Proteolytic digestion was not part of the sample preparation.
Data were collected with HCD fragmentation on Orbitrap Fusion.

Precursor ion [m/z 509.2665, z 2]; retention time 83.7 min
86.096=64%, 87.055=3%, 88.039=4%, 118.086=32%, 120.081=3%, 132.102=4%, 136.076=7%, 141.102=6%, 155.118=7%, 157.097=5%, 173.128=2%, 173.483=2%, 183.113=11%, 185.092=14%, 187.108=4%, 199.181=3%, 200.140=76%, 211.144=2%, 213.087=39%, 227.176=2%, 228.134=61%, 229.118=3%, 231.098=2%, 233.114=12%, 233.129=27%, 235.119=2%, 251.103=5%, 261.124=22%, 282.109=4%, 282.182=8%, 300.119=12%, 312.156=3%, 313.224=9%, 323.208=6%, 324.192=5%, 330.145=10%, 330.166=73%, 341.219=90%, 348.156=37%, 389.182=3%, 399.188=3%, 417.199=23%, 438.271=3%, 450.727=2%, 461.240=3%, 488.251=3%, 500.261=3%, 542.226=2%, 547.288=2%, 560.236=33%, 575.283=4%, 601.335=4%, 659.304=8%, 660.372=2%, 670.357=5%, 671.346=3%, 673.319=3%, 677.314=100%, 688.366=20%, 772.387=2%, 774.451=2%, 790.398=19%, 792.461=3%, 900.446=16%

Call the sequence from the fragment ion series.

The precursor at m/z 509.2665 with charge 2+ has a neutral mass of 1016.518 Da.

y series | from C-terminus | start H2O + H+ (19.018):
y1 118.086: +99.068 = V
y2 233.114: +115.028 = D
y3 330.166: +97.052 = P
y4 417.199: +87.033 = S
y6 677.314: +260.115 = possibly L/I + M(+15.99), or P + Y
y7 790.398: +113.084 = L/I
Between the last y ion and the whole peptide (MH+): 227.13 = possibly A + R, or L/I + N, or Q + V

From a start of one proton (1.007), the b ions read from the N-terminal end:
b2 228.134: +227.127 = possibly A + R, or L/I + N, or Q + V
b3 341.219: +113.085 = L/I
b4 438.271: +97.052 = P
b5 601.335: +163.064 = Y
b6 688.366: +87.031 = S
b8 900.446: +212.080 = possibly D + P
Remaining mass between the last b ion and MH+ - H2O: 99.07 = V

The steps fix [227.127 Da]LPYSPDV, where a mass stands for residues that they leave open. L is written for L/I.

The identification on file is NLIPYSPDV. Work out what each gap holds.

227.127 = NL (calculated 227.127)
Calculated mass 1016.518 Da; observed 1016.518 Da.

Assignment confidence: 0.99
Ion assignments: {"118.09": "y1+", "233.11": "y2+", "330.17": "y3+", "417.20": "y4+", "677.31": "y6+", "790.40": "y7+", "228.13": "b2+", "341.22": "b3+", "438.27": "b4+", "601.34": "b5+", "688.37": "b6+", "900.45": "b8+", "312.16": "y3-H2O+", "399.19": "y4-H2O+", "659.30": "y6-H2O+", "772.39": "y7-H2O+", "323.21": "b3-H2O+", "324.19": "b3-NH3+", "670.36": "b6-H2O+", "671.35": "b6-NH3+", "87.06": "a1+", "200.14": "a2+", "313.22": "a3+", "660.37": "a6+", "500.26": "precursor-H2O++", "157.10": "SP-CO internal", "185.09": "SP internal", "199.18": "LI-CO internal", "211.14": "IP internal", "213.09": "PD internal", "227.18": "LI internal", "233.13": "PY-CO internal", "251.10": "YS internal", "261.12": "PY internal", "282.11": "SPD-H2O internal", "300.12": "SPD internal", "330.15": "PYS-H2O internal", "348.16": "PYS internal", "461.24": "IPYS internal", "560.24": "PYSPD internal", "86.10": "immonium L/I", "88.04": "immonium D", "136.08": "immonium Y"}